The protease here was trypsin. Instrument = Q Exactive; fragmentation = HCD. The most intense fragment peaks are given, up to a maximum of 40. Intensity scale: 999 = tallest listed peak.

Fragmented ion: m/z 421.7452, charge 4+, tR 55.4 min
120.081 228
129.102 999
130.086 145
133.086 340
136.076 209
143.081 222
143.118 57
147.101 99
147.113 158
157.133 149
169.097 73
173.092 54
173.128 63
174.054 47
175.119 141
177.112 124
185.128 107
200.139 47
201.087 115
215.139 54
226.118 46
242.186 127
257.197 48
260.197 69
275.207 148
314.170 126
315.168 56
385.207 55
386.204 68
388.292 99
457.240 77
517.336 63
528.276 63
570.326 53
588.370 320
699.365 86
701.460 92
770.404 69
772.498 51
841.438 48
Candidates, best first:
1. AAAAKDALEAAIAEIKK [very strong]
Mods: none; Calculated monoisotopic mass: 1682.9567 Da; Intensity explained: 53%; Backbone bonds with an ion: 10 of 16; Neutral mass: 1682.952 Da; Residues the ladder does not order: A3-D6, A7-E9
Ions assigned: y1-H2O = 129.102; y1-NH3 = 130.086; b2 = 143.081; y1 = 147.113; y2-H2O = 257.197; y2 = 275.207; ALE internal = 314.170; AKD internal = 315.168; ALEA internal = 385.207; AAKD internal = 386.204; y3 = 388.292; y4 = 517.336; b6 = 528.276; y5 = 588.370; y6 = 701.460; y7 = 772.498; b9 = 841.438